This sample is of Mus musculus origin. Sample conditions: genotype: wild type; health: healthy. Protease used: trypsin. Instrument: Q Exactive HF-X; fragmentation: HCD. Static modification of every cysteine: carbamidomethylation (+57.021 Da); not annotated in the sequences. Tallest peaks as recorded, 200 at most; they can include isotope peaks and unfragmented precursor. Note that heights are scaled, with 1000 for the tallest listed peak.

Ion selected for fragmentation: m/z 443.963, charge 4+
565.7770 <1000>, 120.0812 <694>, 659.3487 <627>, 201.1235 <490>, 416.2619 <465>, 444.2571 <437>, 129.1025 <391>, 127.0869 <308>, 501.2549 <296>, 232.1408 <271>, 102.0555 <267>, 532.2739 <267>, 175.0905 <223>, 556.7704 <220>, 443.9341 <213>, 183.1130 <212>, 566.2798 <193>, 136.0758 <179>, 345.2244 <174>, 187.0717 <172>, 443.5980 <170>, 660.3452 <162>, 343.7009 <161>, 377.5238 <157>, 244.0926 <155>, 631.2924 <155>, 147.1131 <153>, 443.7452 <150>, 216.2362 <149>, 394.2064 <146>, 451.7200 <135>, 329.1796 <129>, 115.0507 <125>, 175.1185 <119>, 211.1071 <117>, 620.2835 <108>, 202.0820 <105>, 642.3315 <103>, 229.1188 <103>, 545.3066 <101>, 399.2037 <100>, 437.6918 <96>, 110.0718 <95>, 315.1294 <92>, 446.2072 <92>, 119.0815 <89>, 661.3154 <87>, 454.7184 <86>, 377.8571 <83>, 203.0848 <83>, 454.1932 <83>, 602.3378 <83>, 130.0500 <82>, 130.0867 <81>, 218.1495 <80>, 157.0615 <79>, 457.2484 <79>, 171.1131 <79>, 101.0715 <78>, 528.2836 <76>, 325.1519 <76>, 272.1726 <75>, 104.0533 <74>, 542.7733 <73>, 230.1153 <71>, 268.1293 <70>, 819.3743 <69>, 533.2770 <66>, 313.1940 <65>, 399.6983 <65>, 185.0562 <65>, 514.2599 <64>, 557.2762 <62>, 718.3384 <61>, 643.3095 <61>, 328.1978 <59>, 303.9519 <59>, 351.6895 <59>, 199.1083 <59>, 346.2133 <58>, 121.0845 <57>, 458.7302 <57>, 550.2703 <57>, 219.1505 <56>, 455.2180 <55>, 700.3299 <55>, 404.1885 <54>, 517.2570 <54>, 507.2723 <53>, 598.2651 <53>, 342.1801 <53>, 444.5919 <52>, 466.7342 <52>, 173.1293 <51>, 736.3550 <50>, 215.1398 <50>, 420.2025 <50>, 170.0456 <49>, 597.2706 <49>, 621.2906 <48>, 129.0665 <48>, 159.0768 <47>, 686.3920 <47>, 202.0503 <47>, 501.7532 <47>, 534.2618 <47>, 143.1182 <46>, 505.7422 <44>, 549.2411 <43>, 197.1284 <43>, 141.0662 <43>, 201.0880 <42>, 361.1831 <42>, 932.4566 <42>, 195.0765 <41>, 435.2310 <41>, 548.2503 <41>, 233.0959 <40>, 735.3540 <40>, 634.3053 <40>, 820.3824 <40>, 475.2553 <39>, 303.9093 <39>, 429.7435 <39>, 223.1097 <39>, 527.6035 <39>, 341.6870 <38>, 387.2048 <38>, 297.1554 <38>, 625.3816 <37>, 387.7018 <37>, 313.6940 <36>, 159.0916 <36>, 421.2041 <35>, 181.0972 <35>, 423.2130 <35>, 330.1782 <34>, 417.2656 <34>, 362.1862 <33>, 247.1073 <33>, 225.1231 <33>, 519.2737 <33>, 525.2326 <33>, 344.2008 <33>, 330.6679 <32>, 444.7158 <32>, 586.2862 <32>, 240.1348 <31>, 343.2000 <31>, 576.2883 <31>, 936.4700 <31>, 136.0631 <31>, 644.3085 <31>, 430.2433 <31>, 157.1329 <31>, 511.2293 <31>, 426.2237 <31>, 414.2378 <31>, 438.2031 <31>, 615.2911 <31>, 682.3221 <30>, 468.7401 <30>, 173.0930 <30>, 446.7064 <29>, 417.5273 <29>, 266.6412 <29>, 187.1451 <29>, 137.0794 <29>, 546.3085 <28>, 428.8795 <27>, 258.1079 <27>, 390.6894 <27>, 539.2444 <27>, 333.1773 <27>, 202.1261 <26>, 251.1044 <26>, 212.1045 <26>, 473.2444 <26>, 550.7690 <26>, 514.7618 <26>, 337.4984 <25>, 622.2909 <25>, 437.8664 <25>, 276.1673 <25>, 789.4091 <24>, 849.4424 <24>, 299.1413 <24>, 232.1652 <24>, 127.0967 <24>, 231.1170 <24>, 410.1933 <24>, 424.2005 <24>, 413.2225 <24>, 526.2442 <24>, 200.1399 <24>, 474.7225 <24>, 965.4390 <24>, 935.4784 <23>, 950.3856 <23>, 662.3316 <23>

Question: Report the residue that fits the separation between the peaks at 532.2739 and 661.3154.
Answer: Gap of 129.0415 observed, consistent with residue mass 129.0426 for glutamate (E).

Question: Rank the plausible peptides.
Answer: KYKDMNQFGEGEQAK
Posterior probability: 99%

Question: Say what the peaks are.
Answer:
- imm(F), 120.08
- y2-NH3, 201.12
- y1-H2O, 129.10
- imm(E), 102.06
- y5, 532.27
- b9++, 556.77
- imm(Y), 136.08
- internal GEG, 244.09
- y1, 147.11
- y3-NH3, 329.18
- internal GEQ, 315.13
- b7-NH3++, 446.21
- y6, 661.32
- b7++, 454.72
- y1-NH3, 130.09
- y2, 218.15
- y4-H2O, 457.25
- imm(Q), 101.07
- b5-NH3++, 325.15
- imm(M), 104.05
- y5 13C, 533.28
- y5-H2O, 514.26
- b9++ 13C, 557.28
- y7, 718.34
- y6-H2O, 643.31
- y3-H2O, 328.20
- y3, 346.21
- imm(F) 13C, 121.08
- b7++ 13C, 455.22
- y7-H2O, 700.33
- b9-NH3++, 548.25
- y4, 475.26
- y6-H2O 13C, 644.31
- b7-NH3++ 13C, 446.71
- y5++, 266.64
- imm(Y) 13C, 137.08
- b6++, 390.69
- y2-NH3 13C, 202.13
- y8-H2O++, 424.20
- y2-H2O, 200.14